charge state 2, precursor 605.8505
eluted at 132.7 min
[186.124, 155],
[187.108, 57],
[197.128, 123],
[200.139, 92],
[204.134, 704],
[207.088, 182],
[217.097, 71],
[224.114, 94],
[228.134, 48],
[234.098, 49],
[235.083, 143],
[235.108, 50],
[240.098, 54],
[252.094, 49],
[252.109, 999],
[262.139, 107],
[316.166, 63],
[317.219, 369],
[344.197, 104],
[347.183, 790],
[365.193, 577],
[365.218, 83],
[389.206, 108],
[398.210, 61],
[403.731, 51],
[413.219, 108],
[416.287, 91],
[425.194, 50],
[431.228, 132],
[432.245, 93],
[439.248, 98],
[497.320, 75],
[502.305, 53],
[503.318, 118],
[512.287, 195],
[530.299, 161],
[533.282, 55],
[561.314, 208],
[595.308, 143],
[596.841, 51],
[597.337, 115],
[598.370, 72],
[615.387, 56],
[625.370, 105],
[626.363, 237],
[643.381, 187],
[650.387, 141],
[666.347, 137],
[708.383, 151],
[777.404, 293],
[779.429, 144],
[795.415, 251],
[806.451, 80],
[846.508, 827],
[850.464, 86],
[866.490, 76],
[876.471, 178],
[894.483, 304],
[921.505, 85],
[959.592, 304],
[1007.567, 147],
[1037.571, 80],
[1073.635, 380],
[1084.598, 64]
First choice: HNLPVFSVIGK, probability 99%
Formula: C57H91N15O14 | Share of listed intensity explained: 77% | Species: Chlorobaculum tepidum
Peak assignments:
186.12: y(2)-18
187.11: y(2)-17
197.13: internal PV
200.14: internal NL-28
204.13: y(2)
217.10: internal FS-18
224.11: a(2)
228.13: internal NL
234.10: b(2)-18
235.08: b(2)-17
235.11: internal FS
252.11: b(2)
317.22: y(3)
344.20: internal PVF
347.18: b(3)-18
365.19: b(3)
389.21: b(7)-18^2+
398.21: b(7)^2+
416.29: y(4)
431.23: internal PVFS
503.32: y(5)
530.30: internal PVFSV
561.31: b(5)
596.84: prec-18^2+
597.34: prec-17^2+
643.38: internal PVFSVI
650.39: y(6)
708.38: b(6)
777.40: b(7)-18
795.42: b(7)
846.51: y(8)
866.49: a(8)
876.47: b(8)-18
894.48: b(8)
959.59: y(9)
1007.57: b(9)
1073.64: y(10)

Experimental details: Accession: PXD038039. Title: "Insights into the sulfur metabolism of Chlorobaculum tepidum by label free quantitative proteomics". Sample organism: Chlorobaculum tepidum TLS. Recorded for this sample: material: whole cell lysate; time: 40 hours post incubation. For digestion, trypsin was used. Fragmentation | HCD.